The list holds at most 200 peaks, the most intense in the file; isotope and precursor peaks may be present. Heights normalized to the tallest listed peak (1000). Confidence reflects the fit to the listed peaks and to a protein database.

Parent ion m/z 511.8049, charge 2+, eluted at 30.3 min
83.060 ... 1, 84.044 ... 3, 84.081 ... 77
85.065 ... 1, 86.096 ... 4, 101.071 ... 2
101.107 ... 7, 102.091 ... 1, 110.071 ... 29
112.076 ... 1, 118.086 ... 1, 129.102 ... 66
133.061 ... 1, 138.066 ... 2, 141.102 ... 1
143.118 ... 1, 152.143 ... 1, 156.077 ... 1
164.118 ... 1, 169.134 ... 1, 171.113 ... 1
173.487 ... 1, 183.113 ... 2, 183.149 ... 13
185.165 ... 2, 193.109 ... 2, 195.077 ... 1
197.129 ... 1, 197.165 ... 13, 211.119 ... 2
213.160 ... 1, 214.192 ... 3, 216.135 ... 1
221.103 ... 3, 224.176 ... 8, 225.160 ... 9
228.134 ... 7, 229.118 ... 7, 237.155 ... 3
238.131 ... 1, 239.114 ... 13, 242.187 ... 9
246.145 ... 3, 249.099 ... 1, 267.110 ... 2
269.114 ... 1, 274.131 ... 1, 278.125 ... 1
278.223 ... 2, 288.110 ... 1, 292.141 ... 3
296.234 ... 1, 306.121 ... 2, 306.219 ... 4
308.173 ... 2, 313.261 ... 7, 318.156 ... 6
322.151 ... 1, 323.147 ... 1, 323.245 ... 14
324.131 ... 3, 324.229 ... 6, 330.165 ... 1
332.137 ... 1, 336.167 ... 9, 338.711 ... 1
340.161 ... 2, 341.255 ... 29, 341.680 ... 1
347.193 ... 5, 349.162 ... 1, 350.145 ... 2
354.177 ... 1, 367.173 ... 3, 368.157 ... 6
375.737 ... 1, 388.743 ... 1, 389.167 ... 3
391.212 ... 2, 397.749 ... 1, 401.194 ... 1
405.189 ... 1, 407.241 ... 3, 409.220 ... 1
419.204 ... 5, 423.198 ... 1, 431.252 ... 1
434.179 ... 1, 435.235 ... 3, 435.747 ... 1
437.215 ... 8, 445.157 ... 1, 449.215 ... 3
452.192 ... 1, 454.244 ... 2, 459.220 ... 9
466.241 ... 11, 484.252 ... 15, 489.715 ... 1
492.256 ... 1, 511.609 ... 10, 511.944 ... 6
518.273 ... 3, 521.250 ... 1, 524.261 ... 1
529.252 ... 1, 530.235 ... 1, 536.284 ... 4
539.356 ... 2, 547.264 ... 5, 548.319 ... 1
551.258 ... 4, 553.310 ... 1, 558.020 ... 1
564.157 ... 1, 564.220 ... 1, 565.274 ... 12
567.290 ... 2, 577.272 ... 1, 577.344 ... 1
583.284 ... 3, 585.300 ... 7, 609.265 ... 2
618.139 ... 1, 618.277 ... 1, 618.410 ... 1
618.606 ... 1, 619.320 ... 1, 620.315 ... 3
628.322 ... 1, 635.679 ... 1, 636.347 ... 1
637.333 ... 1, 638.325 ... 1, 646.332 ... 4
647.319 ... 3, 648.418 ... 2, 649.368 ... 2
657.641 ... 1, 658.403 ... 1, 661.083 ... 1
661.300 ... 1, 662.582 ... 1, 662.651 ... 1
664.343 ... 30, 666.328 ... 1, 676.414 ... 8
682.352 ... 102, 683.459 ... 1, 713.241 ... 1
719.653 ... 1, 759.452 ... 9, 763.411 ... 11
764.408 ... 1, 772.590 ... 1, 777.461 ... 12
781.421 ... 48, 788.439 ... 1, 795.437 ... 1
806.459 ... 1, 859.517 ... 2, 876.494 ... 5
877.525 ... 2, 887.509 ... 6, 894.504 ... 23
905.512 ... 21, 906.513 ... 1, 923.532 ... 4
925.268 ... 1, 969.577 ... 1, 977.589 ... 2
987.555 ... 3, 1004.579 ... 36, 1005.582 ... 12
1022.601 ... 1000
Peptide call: KLVPTHTQV
Match probability: 99%
Modifications: none; Calculated mass: 1021.5920 Da; Precursor error: +3.1 ppm; Cleavages seen: 8 of 8; Protein: Sorting nexin-18 (SNX18, Q96RF0); Protein positions: 299-307; Organism: Homo sapiens; Order not shown by the fragments: none
Identified fragments: {"84.044": "imm Q-NH3", "84.081": "imm K-NH3", "86.096": "imm L/I", "101.071": "imm Q", "101.107": "a1", "110.071": "imm H", "118.086": "y1", "214.192": "a2", "224.176": "b2-H2O", "225.160": "b2-NH3", "228.134": "y2-H2O", "229.118": "y2-NH3", "242.187": "b2", "246.145": "y2", "313.261": "a3", "318.156": "internal-PTH-H2O", "322.151": "internal-THT-H2O", "323.245": "b3-H2O", "324.229": "b3-NH3", "330.165": "y3-NH3", "336.167": "internal-PTH", "338.711": "b6²⁺", "340.161": "internal-THT", "341.255": "b3", "341.680": "y6²⁺", "347.193": "y3", "349.162": "internal-HTQ-H2O", "367.173": "internal-HTQ", "391.212": "y7²⁺", "435.235": "internal-VPTH", "437.215": "internal-PTHT", "466.241": "y4-H2O", "484.252": "y4", "539.356": "b5", "565.274": "internal-PTHTQ", "567.290": "y5-H2O", "585.300": "y5", "648.418": "a6", "658.403": "b6-H2O", "664.343": "y6-H2O", "676.414": "b6", "682.352": "y6", "759.452": "b7-H2O", "763.411": "y7-H2O", "764.408": "y7-H2O 13C", "777.461": "b7", "781.421": "y7", "876.494": "y8-H2O", "887.509": "b8-H2O", "894.504": "y8", "1022.601": "precursor"}

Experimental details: Sample species: Homo sapiens. Sample details: run type: fraction series; strain: SK-N-MC expressing HLA-A*02:01; material: cells; health: Ewing sarcoma; treatment: untreated; extract: HLA class I peptides (bb7.2 immunoprecipitation); fraction: 2. Note that the peptides were measured with no protease digestion. The spectra were recorded on Orbitrap Fusion.